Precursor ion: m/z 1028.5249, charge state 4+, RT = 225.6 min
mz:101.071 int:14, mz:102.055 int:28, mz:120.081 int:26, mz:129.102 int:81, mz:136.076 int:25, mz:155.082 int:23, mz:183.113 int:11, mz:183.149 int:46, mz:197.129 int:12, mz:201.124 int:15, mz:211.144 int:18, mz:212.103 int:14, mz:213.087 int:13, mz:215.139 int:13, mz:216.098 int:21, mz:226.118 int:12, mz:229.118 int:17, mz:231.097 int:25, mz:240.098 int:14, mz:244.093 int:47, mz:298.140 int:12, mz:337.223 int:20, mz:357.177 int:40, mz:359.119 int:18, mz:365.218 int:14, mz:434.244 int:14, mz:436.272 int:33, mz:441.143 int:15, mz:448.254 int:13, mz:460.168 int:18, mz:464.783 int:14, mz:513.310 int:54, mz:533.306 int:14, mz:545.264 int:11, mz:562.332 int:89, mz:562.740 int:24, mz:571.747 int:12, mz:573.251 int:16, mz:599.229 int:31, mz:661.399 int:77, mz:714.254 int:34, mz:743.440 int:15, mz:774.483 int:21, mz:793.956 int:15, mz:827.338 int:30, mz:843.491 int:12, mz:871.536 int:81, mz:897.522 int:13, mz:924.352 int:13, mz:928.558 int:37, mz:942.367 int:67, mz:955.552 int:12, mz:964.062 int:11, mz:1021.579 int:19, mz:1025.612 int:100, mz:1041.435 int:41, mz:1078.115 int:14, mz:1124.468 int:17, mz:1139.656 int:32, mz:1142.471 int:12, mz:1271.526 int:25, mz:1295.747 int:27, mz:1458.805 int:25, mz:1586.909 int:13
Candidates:
1. [Gln->pyro-Glu]-QEDKDDLDVTELTNEDLLDQLVKYGVNPGPIVGTTRK [0.99]
Mods: cyclisation to pyroglutamate on the N-terminus | Calculated mass: 4110.0645 Da | Error: +1.5 ppm | Source protein: Lamina-associated polypeptide 2, isoform alpha (TMPO, P42166) | Residues the ladder does not order: Q1-D5, L12-L17, Q20-L21, G25-V26, G33-K37
What each peak is:
mz:101.071 int:14 "imm. Q", mz:102.055 int:28 "imm. E", mz:120.081 int:26 "unknown", mz:129.102 int:81 "y1-H2O", mz:136.076 int:25 "imm. Y", mz:155.082 int:23 "internal-PG", mz:183.113 int:11 "internal-VT-H2O", mz:183.149 int:46 "internal-PI-CO", mz:197.129 int:12 "internal-LT-H2O", mz:201.124 int:15 "internal-VT", mz:211.144 int:18 "internal-PI", mz:212.103 int:14 "internal-NP", mz:213.087 int:13 "a2", mz:215.139 int:13 "internal-LT", mz:216.098 int:21 "internal-TN", mz:226.118 int:12 "unknown", mz:229.118 int:17 "internal-DL", mz:231.097 int:25 "internal-TE", mz:240.098 int:14 "unknown", mz:244.093 int:47 "internal-NE", mz:298.140 int:12 "unknown", mz:337.223 int:20 "unknown", mz:357.177 int:40 "internal-LDQ", mz:359.119 int:18 "internal-NED", mz:365.218 int:14 "internal-PGPI", mz:434.244 int:14 "unknown", mz:436.272 int:33 "y8++", mz:441.143 int:15 "unknown", mz:448.254 int:13 "internal-VKYG", mz:460.168 int:18 "internal-TNED", mz:464.783 int:14 "y9++", mz:513.310 int:54 "y10++", mz:533.306 int:14 "unknown", mz:545.264 int:11 "unknown", mz:562.332 int:89 "y5", mz:562.740 int:24 "b10-H2O++", mz:571.747 int:12 "b10++", mz:573.251 int:16 "unknown", mz:599.229 int:31 "b5", mz:661.399 int:77 "y6", mz:714.254 int:34 "b6", mz:743.440 int:15 "unknown", mz:774.483 int:21 "y7", mz:793.956 int:15 "y15++", mz:827.338 int:30 "b7", mz:843.491 int:12 "y16++", mz:871.536 int:81 "y8", mz:897.522 int:13 "unknown", mz:924.352 int:13 "b8-H2O", mz:928.558 int:37 "y9", mz:942.367 int:67 "b8", mz:955.552 int:12 "y18-NH3++", mz:964.062 int:11 "y18++", mz:1021.579 int:19 "y19++", mz:1025.612 int:100 "y10", mz:1041.435 int:41 "b9", mz:1078.115 int:14 "y20++", mz:1124.468 int:17 "b10-H2O", mz:1139.656 int:32 "y11", mz:1142.471 int:12 "b10", mz:1271.526 int:25 "b11", mz:1295.747 int:27 "y13", mz:1458.805 int:25 "y14", mz:1586.909 int:13 "y15"

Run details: Sample: Homo sapiens. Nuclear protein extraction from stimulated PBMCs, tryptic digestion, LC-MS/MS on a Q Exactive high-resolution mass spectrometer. Conditions of this sample: material: peripheral blood mononuclear cells; treatment: inflammatory stimulation; extract: nuclear proteins; method: Q Exactive LC-MS/MS. Protease: trypsin. Fragmentation used: HCD.